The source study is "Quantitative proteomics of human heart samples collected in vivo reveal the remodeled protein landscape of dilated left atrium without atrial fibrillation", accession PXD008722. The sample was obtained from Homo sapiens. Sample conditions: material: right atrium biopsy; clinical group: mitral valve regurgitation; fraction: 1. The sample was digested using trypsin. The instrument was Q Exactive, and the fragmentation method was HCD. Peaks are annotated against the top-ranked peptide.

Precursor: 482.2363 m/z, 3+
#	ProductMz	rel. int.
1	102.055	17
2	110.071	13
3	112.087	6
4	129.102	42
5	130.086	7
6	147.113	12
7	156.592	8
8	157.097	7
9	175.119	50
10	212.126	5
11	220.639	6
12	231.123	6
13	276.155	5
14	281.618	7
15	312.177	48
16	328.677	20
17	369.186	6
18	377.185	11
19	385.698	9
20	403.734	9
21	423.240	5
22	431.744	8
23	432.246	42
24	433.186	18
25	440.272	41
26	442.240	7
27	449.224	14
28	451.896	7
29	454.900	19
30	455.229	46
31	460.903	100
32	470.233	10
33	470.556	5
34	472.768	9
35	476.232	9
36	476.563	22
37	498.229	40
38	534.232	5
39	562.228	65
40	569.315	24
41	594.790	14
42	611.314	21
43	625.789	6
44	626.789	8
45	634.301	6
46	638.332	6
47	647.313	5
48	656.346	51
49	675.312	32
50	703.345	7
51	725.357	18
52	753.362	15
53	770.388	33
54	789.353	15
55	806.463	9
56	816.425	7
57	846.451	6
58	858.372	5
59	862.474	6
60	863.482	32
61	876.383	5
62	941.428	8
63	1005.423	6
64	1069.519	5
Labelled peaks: 175.119 [y(1) +R]; 312.177 [y(2) +H]; 156.592 [y(2)^2+]; 440.272 [y(3) +K]; 220.639 [y(3)^2+]; 569.315 [y(4) +E]; 656.346 [y(5) +S]; 328.677 [y(5)^2+]; 770.388 [y(6) +N]; 385.698 [y(6)^2+]; 442.240 [y(7)^2+ +L]; 433.186 [b(3) +RM(ox)E]; 562.228 [b(4) +E]; 281.618 [b(4)^2+]; 675.312 [b(5) +L]; 789.353 [b(6) +N]; 876.383 [b(7) +S]; 1005.423 [b(8) +E]; 212.126 [y(3)-17^2+]; 276.155 [y(4)-18^2+]; 638.332 [y(5)-18]; 753.362 [y(6)-17]; 377.185 [y(6)-17^2+]; 369.186 [b(3)-64]; 498.229 [b(4)-64]; 611.314 [b(5)-64]; 725.357 [b(6)-64]; 858.372 [b(7)-18]; 941.428 [b(8)-64]; 1069.519 [b(9)-64]; 626.789 [b(10)-18^2+]; 534.232 [a(4)]; 647.313 [a(5)]; 460.903 [precursor-64^3+]; 476.232 [precursor-18^3+]; 476.563 [precursor-17^3+]; 102.055 [imm. E]; 110.071 [imm. H]; 112.087 [imm. R-17]
Sequence: RM(ox)EELNSEKHR
Confidence: 99%
Modified residues: oxidation on M2 | Elemental formula: C57H97N21O21S | Theoretical neutral mass: 1443.6889 Da | Precursor mass error: -1.2 ppm | Cleavages seen: 8 of 10 | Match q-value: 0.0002 | Species: Homo sapiens | Observed mass: 1443.687 Da | Order not fixed by the main ion series: R1-E3